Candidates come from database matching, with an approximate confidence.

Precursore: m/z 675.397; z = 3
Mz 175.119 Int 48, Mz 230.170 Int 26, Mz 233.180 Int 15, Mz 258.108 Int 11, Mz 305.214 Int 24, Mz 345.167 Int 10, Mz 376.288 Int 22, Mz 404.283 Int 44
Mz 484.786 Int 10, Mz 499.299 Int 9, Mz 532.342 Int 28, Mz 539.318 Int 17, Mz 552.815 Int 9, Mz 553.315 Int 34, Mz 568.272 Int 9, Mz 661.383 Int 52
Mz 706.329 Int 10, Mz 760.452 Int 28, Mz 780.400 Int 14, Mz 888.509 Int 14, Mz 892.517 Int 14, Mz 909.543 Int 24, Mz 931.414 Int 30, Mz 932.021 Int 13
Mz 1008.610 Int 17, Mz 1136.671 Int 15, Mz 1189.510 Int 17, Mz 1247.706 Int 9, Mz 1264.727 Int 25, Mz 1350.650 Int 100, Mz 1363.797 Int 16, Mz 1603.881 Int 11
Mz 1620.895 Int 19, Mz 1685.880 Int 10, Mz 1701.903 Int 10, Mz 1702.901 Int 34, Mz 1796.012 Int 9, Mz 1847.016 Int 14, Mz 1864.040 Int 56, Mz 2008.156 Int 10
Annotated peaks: 175.119 y(1); 258.108 int(QE); 305.214 tag ion; 376.288 a(1); 404.283 b(1); 532.342 b(2); 661.383 b(3); 760.452 b(4); 888.509 b(5); 892.517 y(5)-NH3; 909.543 y(5); 1008.610 y(6); 1136.671 y(7); 1247.706 y(8)-NH3; 1264.727 y(8); 1363.797 y(9); 1603.881 y(11)-NH3; 1620.895 y(11)
Top hit: [+304.2071]-VQEVQQVSTNK[+304.2071]R (secure)
Mods: a TMTpro tag on the N-terminus and a TMTpro tag on K11; Molecular formula: C74[13C]14H152N22[15N]4O27; Calculated mass: 2023.1671 Da; Bond coverage: 8 of 11; Protein: Fatty acid synthase (Fasn, P19096); Protein positions: 479-490; Order not fixed by the main ion series: S8-K11

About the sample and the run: The sample originates from Mus musculus. Conditions of this sample: strain: C57BL/6J; genotype: wild type; mixed in run: ages 6, 15, 24 and 30 months. Proteolysis was carried out with trypsin. Measurements were performed with Orbitrap Fusion Lumos as the instrument.